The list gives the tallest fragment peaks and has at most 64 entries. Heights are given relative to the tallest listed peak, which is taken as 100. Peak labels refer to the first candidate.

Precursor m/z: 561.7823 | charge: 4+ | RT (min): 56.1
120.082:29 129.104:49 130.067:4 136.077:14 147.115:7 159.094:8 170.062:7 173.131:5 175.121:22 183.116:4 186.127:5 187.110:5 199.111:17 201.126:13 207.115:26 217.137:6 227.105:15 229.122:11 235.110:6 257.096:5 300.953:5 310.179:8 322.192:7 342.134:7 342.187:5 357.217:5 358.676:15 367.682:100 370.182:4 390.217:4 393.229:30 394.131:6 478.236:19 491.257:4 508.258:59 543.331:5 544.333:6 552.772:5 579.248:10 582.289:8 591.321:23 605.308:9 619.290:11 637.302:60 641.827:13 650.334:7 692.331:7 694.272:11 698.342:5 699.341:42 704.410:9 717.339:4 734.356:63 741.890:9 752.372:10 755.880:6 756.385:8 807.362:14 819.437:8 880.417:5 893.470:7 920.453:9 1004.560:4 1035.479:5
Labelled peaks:
y1 +R 175.121
y2 +F 322.192
y3 +A 393.229
y4 +D 508.258
y5 +E 637.302
y6 +P 734.356
y6++ 367.682
b2 +SF 235.110
b4 +KD 478.236
b5 +I 591.321
b6 +L 704.410
b7 +D 819.437
b9 +GK 1004.560
b11++ +YD 641.827
b12++ +D 699.341
b13++ +L 755.880
y5-H2O 619.290
y6-H2O++ 358.676
a2 207.115
internal-GK 186.127
internal-PE-CO 199.111
internal-DI-CO 201.126
internal-PE 227.105
internal-DI 229.122
internal-PED 342.134
internal-KDI 357.217
internal-YDD 394.131
immonium F 120.082
immonium Y 136.077
b13++ iso1 756.385
Suggested sequence: SFKDILDGKYDDLPEDAFR (99%)
PTMs: none
Theoretical neutral mass: 2243.0746 Da
Explained intensity: 71%
Backbone bonds with an ion: 14 of 18
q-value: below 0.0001
Order not fixed by the main ion series: S1-F2, K3-D4, G8-K9, Y10-D11

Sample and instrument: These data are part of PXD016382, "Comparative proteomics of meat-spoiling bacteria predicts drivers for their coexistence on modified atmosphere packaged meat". Sample details: material: bacterial cells; medium: meat simulation medium; time: exponential growth phase. Digestion enzyme: trypsin. For these measurements the instrument was Q Exactive HF-X and fragmentation was done by HCD.